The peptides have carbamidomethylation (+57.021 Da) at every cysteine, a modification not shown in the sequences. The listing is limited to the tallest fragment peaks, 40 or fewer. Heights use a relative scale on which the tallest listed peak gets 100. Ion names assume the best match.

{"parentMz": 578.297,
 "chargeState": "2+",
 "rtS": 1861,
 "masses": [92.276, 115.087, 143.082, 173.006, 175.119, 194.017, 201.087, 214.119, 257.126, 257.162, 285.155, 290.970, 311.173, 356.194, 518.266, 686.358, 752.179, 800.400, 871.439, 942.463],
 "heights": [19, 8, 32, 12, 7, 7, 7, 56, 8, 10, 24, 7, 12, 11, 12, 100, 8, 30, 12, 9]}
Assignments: 175.119 (y1 +R), 518.266 (y6), 686.358 (y8 +PA), 800.400 (y9 +N), 871.439 (y10 +A), 143.082 (b2 +AA), 214.119 (b3 +A), 285.155 (b4 +A), 356.194 (b5 +A), 115.087 (a2), 257.162 (a4), 257.126 (internal-AAN)
Possible peptides:
  AAAAANPAASAGGR (99%)
Chemical formula: C46H78N18O17
Theoretical neutral mass: 1154.5792 Da
Intensity explained: 79%
Bond coverage: 7 of 13
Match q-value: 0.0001
Measured neutral mass: 1154.579 Da
Residues the ladder does not order: P7-A8, A9-G13

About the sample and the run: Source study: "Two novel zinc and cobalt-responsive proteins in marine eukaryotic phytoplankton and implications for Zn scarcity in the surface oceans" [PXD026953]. Experimental condition: organism: Thalassiosira pseudonana; strain: CCMP1335; material: whole cells; treatment: zinc added (no cobalt); time: log phase; medium: EDTA-buffered trace metal seawater medium. Proteins were cut into peptides with trypsin. For these measurements the instrument was Q Exactive.